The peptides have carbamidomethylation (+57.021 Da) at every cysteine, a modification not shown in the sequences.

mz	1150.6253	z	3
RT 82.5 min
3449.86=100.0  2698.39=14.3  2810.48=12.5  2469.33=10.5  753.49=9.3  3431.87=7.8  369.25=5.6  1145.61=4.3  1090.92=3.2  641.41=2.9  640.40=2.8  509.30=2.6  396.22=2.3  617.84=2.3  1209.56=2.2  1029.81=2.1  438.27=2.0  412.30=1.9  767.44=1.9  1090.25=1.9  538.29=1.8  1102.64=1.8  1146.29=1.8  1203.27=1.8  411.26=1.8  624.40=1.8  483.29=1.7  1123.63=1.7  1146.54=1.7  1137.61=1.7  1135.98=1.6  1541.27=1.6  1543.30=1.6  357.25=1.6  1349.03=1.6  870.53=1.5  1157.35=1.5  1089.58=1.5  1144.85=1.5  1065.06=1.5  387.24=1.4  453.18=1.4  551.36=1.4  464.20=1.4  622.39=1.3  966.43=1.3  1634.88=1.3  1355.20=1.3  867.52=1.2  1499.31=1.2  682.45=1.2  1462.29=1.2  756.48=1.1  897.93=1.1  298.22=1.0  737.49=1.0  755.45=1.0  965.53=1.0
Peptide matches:
1. LAIASALLNDPEILILDEPTNGLDPQGIHQIR (0.60)
2. another sequence or form (0.40)
Observed mass: 3448.854 Da
Fragment annotation:
298.22 → b3
369.25 → b4
438.27 → b5-H2O
622.39 → b7-H2O
640.40 → b7
753.49 → b8
867.52 → b9
965.53 → b10-NH3
1065.06 → y19(2+)
1462.29 → y26(2+)
2810.48 → y25
3449.86 → p

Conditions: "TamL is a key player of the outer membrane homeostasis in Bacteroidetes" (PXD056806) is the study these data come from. The sample was prepared from Flavobacterium johnsoniae. Conditions of this sample: medium: CYE medium. The digesting enzyme was trypsin. What were the spectra measured on? timsTOF Pro.